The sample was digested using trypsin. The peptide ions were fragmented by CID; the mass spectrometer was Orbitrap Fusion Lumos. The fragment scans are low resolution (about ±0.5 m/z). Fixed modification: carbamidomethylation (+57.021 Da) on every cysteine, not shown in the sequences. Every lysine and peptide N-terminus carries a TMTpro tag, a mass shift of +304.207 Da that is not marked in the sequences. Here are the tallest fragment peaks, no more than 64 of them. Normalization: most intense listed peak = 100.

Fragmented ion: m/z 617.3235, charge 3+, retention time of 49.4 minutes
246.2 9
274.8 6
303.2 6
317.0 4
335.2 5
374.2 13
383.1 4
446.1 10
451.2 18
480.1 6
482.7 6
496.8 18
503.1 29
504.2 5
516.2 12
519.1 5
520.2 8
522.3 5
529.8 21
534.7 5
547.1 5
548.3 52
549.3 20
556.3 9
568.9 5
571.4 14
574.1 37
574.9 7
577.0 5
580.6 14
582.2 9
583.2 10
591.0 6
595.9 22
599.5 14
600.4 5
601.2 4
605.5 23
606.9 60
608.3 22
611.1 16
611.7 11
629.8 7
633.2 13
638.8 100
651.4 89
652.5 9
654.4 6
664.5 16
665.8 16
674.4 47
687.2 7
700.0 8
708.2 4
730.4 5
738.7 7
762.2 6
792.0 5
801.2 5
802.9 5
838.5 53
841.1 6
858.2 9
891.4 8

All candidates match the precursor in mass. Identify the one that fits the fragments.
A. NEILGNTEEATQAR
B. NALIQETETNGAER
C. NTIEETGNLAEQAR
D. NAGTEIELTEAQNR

Selected: C, NTIEETGNLAEQAR. Count of matched b and y ions: 4 for A, 1 for B, 13 for C and 2 for D.

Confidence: very high, 99%
Interpreted peaks: 246.2: y2+, 374.2: y3+, 480.1: y9++, 503.1: y4+, 504.2: y4+ M+1, 516.2: b7-H2O++, 520.2: b2+, 574.1: y5+, 574.9: y5+ M+1, 582.2: b8++, 633.2: b3+, 638.8: b9++, 665.8: y12++, 674.4: b10++, 687.2: y6+, 738.7: b11++, 762.2: b4+, 801.2: y7+, 802.9: b12++, 838.5: b13++, 858.2: y8+, 891.4: b5+